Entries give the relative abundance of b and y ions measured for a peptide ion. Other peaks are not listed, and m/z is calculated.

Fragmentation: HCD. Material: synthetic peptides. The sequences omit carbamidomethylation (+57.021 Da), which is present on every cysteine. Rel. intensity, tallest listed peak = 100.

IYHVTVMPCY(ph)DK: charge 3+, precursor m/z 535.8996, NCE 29
147.113=13.0 "y1"|381.630=65.0 "y5++"|414.214=7.0 "b3"|
447.150=3.0 "y6++"|505.169=13.0 "y3"|513.282=4.0 "b4"|
614.330=14.0 "b5"|665.200=17.0 "y4"|713.398=25.0 "b6"|
762.253=100.0 "y5"|844.439=9.0 "b7"|893.293=3.0 "y6"

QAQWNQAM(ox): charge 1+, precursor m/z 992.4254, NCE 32
166.053=33.0 "y1"|200.103=38.0 "b2"|237.090=38.0 "y2"|
328.162=100.0 "b3"|365.149=24.0 "y3"|479.192=32.0 "y4"|
514.241=23.0 "b4"|628.284=36.0 "b5"|665.271=26.0 "y5"|
756.342=10.0 "b6"|793.330=15.0 "y6"|827.379=11.0 "b7"

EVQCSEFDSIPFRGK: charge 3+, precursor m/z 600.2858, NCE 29
147.113=2.0 "y1"|204.134=1.0 "y2"|229.118=4.0 "b2"|
302.682=23.0 "y5++"|357.177=2.0 "b3"|360.235=2.0 "y3"|
402.740=2.0 "y7++"|460.253=3.0 "y8++"|507.304=4.0 "y4"|
533.788=8.0 "y9++"|598.309=6.0 "y10++"|604.357=100.0 "y5"|
641.825=22.0 "y11++"|717.441=5.0 "y6"|721.840=37.0 "y12++"|
733.282=2.0 "b6"|785.870=14.0 "y13++"|804.473=12.0 "y7"|
919.500=8.0 "y8"|995.378=1.0 "b8"|1066.568=6.0 "y9"|
1082.410=2.0 "b9"|1195.611=2.0 "y10"|1282.643=2.0 "y11"

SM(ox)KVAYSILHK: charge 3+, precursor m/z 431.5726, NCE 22
147.113=16.7 "y1"|235.075=6.0 "b2"|255.674=8.3 "y4++"|
267.141=4.8 "b5++"|284.172=21.4 "y2"|299.190=36.9 "y5++"|
348.673=21.4 "b6++"|380.721=33.3 "y6++"|392.189=6.0 "b7++"|
397.256=66.7 "y3"|416.240=7.1 "y7++"|462.238=7.1 "b4"|
465.774=7.1 "y8++"|510.340=39.3 "y4"|529.821=60.7 "y9++"|
533.275=40.5 "b5"|573.802=6.0 "b10++"|597.372=100.0 "y5"|
603.339=17.9 "y10++"|696.339=13.1 "b6"|760.435=22.6 "y6"|
783.371=23.8 "b7"|831.472=8.3 "y7"

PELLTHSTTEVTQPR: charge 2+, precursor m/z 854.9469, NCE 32
175.119=8.0 "y1"|227.103=71.0 "b2"|272.172=20.0 "y2"|
340.187=87.0 "b3"|400.230=4.0 "y3"|453.271=20.0 "b4"|
501.278=14.0 "y4"|554.318=12.0 "b5"|578.291=24.0 "y10++"|
600.346=19.0 "y5"|628.815=18.0 "y11++"|685.357=13.0 "y12++"|
691.377=18.0 "b6"|729.389=10.0 "y6"|741.899=33.0 "y13++"|
778.409=8.0 "b7"|806.420=9.0 "y14++"|830.437=17.0 "y7"|
879.457=3.0 "b8"|931.484=33.0 "y8"|1018.516=100.0 "y9"|
1109.547=5.0 "b10"|1155.575=87.0 "y10"|1208.616=4.0 "b11"|
1256.623=81.0 "y11"|1369.707=20.0 "y12"|1437.722=6.0 "b13"

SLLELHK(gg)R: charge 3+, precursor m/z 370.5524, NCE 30
175.119=26.0 "y1"|201.123=40.0 "b2"|277.662=54.0 "y3++"|
334.204=72.0 "y4++"|398.725=33.0 "y5++"|417.257=53.0 "y2"|
455.267=100.0 "y6++"|511.809=7.0 "y7++"|554.316=91.0 "y3"|
667.400=97.0 "y4"|796.442=49.0 "y5"|909.526=3.0 "y6"

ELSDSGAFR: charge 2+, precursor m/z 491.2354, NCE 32
175.119=19.0 "y1"|243.134=8.0 "b2"|322.187=12.0 "y2"|
393.224=11.0 "y3"|450.246=37.0 "y4"|537.278=84.0 "y5"|
652.305=38.0 "y6"|739.337=100.0 "y7"|852.421=4.0 "y8"

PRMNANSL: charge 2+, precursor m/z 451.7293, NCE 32
132.102=63.0 "y1"|219.134=45.0 "y2"|250.126=11.0 "b4++"|
254.161=21.0 "b2"|285.644=13.0 "b5++"|342.666=17.0 "b6++"|
385.202=4.0 "b3"|386.182=10.0 "b7++"|499.245=48.0 "b4"|
570.282=73.0 "b5"|684.325=100.0 "b6"|771.357=26.0 "b7"

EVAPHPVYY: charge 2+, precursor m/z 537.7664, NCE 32
182.081=100.0 "y1"|229.118=19.8 "b2"|300.155=1.2 "b3"|
345.145=43.2 "y2"|534.267=7.4 "b5"|541.266=32.1 "y4"|
631.320=2.5 "b6"|678.325=17.3 "y5"|730.388=12.3 "b7"|
775.377=14.8 "y6"|846.414=24.7 "y7"|893.452=7.4 "b8"|
945.483=2.5 "y8"